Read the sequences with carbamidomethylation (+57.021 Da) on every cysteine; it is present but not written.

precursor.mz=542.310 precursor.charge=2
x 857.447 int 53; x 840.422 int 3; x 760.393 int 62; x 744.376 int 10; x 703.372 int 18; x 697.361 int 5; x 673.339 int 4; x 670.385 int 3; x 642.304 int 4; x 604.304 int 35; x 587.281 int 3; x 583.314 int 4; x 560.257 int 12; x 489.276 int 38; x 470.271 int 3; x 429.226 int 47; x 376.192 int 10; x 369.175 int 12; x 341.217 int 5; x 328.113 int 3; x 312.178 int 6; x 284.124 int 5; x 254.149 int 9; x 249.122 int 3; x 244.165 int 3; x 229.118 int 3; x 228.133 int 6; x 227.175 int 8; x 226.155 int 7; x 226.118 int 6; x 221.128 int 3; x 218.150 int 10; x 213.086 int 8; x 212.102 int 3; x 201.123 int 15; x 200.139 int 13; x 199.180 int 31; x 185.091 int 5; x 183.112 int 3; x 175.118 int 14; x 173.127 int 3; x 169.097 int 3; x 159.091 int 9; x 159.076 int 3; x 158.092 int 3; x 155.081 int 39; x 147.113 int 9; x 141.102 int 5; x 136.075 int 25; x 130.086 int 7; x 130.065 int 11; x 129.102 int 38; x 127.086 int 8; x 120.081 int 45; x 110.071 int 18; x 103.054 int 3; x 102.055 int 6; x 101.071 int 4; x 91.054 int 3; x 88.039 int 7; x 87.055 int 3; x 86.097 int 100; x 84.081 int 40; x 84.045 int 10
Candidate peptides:
1. ILPGVDLSNR (99%)
Modifications: none; Formula: C47H82N14O15; Theoretical neutral mass: 1082.6084 Da; Explained intensity: 59%; Cleavages seen: 7 of 9; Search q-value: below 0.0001; Observed mass: 1082.605 Da
Peak labels:
x 857.447 int 53 annotation y8; x 840.422 int 3 annotation y8-NH3; x 760.393 int 62 annotation y7; x 744.376 int 10 annotation n/a; x 703.372 int 18 annotation y6; x 697.361 int 5 annotation n/a; x 673.339 int 4 annotation n/a; x 670.385 int 3 annotation n/a; x 642.304 int 4 annotation n/a; x 604.304 int 35 annotation y5; x 587.281 int 3 annotation y5-NH3; x 583.314 int 4 annotation n/a; x 560.257 int 12 annotation n/a; x 489.276 int 38 annotation y4; x 470.271 int 3 annotation n/a; x 429.226 int 47 annotation y8^2; x 376.192 int 10 annotation y3; x 369.175 int 12 annotation internal-PGVD; x 341.217 int 5 annotation n/a; x 328.113 int 3 annotation n/a; x 312.178 int 6 annotation n/a; x 284.124 int 5 annotation n/a; x 254.149 int 9 annotation internal-PGV; x 249.122 int 3 annotation n/a; x 244.165 int 3 annotation n/a; x 229.118 int 3 annotation internal-DL; x 228.133 int 6 annotation n/a; x 227.175 int 8 annotation b2; x 226.155 int 7 annotation n/a; x 226.118 int 6 annotation n/a; x 221.128 int 3 annotation n/a; x 218.150 int 10 annotation n/a; x 213.086 int 8 annotation n/a; x 212.102 int 3 annotation n/a; x 201.123 int 15 annotation internal-LS; x 200.139 int 13 annotation n/a; x 199.180 int 31 annotation a2; x 185.091 int 5 annotation n/a; x 183.112 int 3 annotation internal-LS-H2O; x 175.118 int 14 annotation y1; x 173.127 int 3 annotation internal-LS-CO; x 169.097 int 3 annotation n/a; x 159.091 int 9 annotation n/a; x 159.076 int 3 annotation n/a; x 158.092 int 3 annotation y1-NH3; x 155.081 int 39 annotation internal-PG; x 147.113 int 9 annotation n/a; x 141.102 int 5 annotation n/a; x 136.075 int 25 annotation n/a; x 130.086 int 7 annotation n/a; x 130.065 int 11 annotation n/a; x 129.102 int 38 annotation n/a; x 127.086 int 8 annotation internal-PG-CO; x 120.081 int 45 annotation n/a; x 110.071 int 18 annotation n/a; x 103.054 int 3 annotation n/a; x 102.055 int 6 annotation n/a; x 101.071 int 4 annotation n/a; x 91.054 int 3 annotation n/a; x 88.039 int 7 annotation D immonium; x 87.055 int 3 annotation N immonium; x 86.097 int 100 annotation L/I immonium; x 84.081 int 40 annotation n/a; x 84.045 int 10 annotation n/a

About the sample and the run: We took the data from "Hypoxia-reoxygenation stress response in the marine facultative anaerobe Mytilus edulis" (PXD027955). Species: Mytilus edulis. Sample conditions: material: digestive gland mitochondria; extract: phosphoprotein enrichment; treatment: normoxic control. Digestion of the proteins employed trypsin. The peptides were measured on Q Exactive.